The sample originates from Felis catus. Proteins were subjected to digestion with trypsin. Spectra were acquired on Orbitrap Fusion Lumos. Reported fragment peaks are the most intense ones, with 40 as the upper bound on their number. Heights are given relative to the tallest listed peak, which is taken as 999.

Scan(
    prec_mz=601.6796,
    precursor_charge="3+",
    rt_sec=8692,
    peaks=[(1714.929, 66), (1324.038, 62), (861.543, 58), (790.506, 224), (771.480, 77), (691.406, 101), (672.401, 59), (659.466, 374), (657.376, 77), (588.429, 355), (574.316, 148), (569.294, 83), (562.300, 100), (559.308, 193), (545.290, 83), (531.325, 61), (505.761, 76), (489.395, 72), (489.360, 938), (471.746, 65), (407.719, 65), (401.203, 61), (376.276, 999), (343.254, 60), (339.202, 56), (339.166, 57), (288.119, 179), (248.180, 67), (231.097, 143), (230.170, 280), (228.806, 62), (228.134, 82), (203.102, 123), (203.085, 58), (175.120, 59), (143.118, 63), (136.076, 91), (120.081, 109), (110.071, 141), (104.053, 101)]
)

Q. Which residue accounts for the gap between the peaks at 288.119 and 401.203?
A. The match is leucine or isoleucine (L/I): gap 113.084, residue mass 113.084.

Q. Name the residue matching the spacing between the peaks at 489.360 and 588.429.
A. It works out to 99.069, which fits valine (V) (residue mass 99.068).

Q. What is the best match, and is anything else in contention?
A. TEGLSVLNQAMAVIK(+229.16)
Posterior probability: 99%
Next best: none in contention

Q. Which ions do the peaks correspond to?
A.
376.276 y1
489.360 y2
588.429 y3
659.466 y4
790.506 y5
861.543 y6
231.097 b2
288.119 b3
401.203 b4
569.294 b6-H2O
203.102 a2
203.085 AM internal
228.134 LN internal
104.053 imm. M
230.170 intact tag

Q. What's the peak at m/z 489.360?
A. Ion: y2. m/z: 489.360. Corresponds to the last 2 residues (IK), charge 1+.

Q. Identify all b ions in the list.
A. b2, b3 and b4.

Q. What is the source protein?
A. Eukaryotic translation initiation factor 2 subunit 1 (EIF2S1, A0ABI8AB23), residues 245 to 259.